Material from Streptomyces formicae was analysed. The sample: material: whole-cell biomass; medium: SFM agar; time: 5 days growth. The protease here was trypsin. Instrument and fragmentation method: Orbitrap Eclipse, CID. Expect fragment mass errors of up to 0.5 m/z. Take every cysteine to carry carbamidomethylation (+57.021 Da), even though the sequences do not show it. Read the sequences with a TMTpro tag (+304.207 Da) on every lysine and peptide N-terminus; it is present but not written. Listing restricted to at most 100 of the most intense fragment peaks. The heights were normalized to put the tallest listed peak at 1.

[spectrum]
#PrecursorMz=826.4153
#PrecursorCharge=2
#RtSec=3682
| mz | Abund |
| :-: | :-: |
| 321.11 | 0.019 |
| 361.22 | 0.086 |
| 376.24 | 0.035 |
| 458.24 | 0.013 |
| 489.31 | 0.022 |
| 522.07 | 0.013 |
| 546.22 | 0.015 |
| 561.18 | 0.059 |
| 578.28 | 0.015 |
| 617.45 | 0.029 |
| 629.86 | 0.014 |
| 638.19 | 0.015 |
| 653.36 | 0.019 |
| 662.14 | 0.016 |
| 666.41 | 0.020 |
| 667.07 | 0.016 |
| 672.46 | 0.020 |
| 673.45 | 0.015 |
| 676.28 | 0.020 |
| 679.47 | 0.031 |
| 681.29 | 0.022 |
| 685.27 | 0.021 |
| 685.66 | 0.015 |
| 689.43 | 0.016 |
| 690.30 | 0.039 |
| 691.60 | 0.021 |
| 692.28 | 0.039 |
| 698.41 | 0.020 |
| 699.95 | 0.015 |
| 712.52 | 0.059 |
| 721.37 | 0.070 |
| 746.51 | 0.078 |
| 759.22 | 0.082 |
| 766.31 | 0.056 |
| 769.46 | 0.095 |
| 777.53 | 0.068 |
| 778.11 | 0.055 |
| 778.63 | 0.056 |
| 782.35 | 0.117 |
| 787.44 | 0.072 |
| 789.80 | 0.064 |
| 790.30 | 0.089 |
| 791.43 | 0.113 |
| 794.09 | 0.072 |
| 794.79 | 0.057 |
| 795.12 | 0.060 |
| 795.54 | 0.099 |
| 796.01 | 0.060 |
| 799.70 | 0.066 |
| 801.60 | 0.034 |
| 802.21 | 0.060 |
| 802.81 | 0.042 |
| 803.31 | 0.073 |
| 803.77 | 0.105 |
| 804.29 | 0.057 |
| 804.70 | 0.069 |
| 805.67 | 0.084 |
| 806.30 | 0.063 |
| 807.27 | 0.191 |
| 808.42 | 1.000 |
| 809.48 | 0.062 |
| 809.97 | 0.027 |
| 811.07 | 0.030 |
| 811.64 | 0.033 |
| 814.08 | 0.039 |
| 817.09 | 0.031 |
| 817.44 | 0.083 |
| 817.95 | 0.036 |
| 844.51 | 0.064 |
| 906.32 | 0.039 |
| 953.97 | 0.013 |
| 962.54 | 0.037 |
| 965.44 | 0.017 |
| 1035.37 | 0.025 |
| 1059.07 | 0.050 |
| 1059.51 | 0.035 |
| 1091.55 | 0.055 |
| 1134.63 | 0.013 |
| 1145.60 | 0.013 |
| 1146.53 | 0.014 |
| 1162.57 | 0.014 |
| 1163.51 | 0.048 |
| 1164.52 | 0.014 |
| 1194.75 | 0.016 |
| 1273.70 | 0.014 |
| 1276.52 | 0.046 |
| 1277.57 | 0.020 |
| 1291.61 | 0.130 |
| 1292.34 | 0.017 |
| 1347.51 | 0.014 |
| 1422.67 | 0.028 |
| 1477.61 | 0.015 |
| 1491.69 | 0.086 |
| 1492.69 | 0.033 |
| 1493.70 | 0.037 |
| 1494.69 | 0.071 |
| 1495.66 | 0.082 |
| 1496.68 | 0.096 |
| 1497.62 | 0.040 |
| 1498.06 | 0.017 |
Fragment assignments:
* 361.22 = y2 +WR
* 561.18 = y4 +AE
* 690.30 = y5 +E
* 906.32 = y7 +SE
* 1035.37 = y8 +E
* 1163.51 = y9 +Q
* 1276.52 = y10 +L
* 376.24 = b1 +A
* 489.31 = b2 +L
* 617.45 = b3 +Q
* 746.51 = b4 +E
* 962.54 = b6 +SE
* 1091.55 = b7 +E
* 1291.61 = b9 +AE
* 817.44 = prec-H2O 2+
* 1164.52 = y9 isotope
* 1277.57 = y10 isotope
Best match: ALQESEEAEWR - high, 90%
Molecular formula: C65[13C]7H111N17[15N]2O25; Calculated mass: 1650.8174 Da; Error: -0.8 ppm; Explained intensity: 15%; Cleavages seen: 7 of 10; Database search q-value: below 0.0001; Source protein: ATPase involved in DNA repair (KY5_1296, A0A291Q4B5); Taxon: Streptomyces formicae; Neutral mass: 1650.816 Da; Stretches of unproven order: S5-E6, A8-E9, W10-R11